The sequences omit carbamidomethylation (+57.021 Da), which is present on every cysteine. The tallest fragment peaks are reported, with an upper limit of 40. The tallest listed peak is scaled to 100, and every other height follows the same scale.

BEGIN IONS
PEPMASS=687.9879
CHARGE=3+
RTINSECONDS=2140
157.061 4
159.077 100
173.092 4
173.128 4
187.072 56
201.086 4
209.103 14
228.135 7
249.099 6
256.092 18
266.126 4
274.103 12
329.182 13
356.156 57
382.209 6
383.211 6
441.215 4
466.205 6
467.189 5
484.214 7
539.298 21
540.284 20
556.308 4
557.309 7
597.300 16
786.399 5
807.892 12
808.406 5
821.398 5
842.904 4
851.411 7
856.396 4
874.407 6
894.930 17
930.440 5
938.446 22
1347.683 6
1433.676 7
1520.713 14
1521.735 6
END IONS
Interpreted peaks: a2 = 159.077 | b2 = 187.072 | y2-H2O = 201.086 | int HA = 209.103 | b3-H2O = 256.092 | int QH = 266.126 | b3 = 274.103 | y3 = 356.156 | y4-H2O = 466.205 | y4-NH3 = 467.189 | y4 = 484.214 | y5 = 597.300 | y14++ = 807.892 | y15-NH3++ = 842.904 | y15++ = 851.411 | y7-H2O = 856.396 | y7 = 874.407 | y16++ = 894.930 | y17++ = 938.446
Call: DASSSGDRVLAENYLQHAE
Chance of being right: 90%
Modifications: none
Calculated mass: 2060.9399 Da
Backbone bonds with an ion: 8 of 18
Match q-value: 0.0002
Species: Caulobacter vibrioides

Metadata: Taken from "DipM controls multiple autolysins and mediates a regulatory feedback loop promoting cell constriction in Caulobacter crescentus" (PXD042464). The sample was taken from Caulobacter vibrioides. Sample details: strain: NA1000 derivative; material: cells; extract: anti-FLAG co-immunoprecipitation after formaldehyde crosslinking. The proteins were cleaved with trypsin. These are HCD spectra acquired on Q Exactive Plus.